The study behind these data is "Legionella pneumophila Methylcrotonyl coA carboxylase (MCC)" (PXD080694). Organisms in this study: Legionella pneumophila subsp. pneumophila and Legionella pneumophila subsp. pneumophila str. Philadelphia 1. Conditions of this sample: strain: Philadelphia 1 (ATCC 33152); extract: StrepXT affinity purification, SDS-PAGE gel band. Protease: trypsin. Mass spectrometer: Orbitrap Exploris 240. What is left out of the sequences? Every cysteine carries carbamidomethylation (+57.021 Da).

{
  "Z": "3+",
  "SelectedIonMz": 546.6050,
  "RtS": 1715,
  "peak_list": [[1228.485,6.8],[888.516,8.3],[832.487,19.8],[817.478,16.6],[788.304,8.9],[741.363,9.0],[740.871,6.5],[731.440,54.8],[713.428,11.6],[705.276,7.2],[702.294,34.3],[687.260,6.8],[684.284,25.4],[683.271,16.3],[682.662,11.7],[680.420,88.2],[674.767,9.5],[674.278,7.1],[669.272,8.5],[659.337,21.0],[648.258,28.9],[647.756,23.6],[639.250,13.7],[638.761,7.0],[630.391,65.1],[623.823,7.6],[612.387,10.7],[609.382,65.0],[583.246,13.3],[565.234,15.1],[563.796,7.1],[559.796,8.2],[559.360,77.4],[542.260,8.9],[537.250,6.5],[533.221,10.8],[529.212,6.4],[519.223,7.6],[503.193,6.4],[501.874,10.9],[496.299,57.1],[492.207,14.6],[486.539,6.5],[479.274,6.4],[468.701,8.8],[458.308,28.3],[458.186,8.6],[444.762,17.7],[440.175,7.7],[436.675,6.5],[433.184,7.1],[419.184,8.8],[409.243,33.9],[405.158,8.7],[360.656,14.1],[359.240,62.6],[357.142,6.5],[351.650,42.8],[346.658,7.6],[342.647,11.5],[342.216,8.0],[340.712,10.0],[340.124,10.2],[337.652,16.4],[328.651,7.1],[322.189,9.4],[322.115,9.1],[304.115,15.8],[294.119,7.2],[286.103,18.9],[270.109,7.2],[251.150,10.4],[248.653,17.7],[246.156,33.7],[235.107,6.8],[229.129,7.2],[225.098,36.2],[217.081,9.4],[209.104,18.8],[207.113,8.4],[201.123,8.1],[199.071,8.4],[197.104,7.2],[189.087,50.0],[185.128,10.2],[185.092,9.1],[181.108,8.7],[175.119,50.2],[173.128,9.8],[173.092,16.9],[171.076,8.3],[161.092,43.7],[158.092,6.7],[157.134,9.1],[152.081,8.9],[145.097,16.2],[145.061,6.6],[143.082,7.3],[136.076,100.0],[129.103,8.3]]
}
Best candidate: TSDTAGDGTTTATVLAR
Confidence: confident
Alternative assignments: none in contention
Molecular formula: C65H112N20O29
Precursor mass error: +1.7 ppm
Cleavages seen: 13 of 16
Protein's organism: Legionella pneumophila
Stretches of unproven order: T1-S2, A5-G6, D7-G8
Peak annotations:
175.12	y1
246.16	y2
359.24	y3
458.31	y4
559.36	y5
630.39	y6
731.44	y7
832.49	y8
189.09	b2
304.12	b3
405.16	b4
533.22	b6
705.28	b8
158.09	y1-NH3
229.13	y2-NH3
342.22	y3-NH3
612.39	y6-H2O
713.43	y7-H2O
659.34	y14-NH3++
171.08	b2-H2O
286.10	b3-H2O
458.19	b5-H2O
687.26	b8-H2O
788.30	b9-H2O
161.09	a2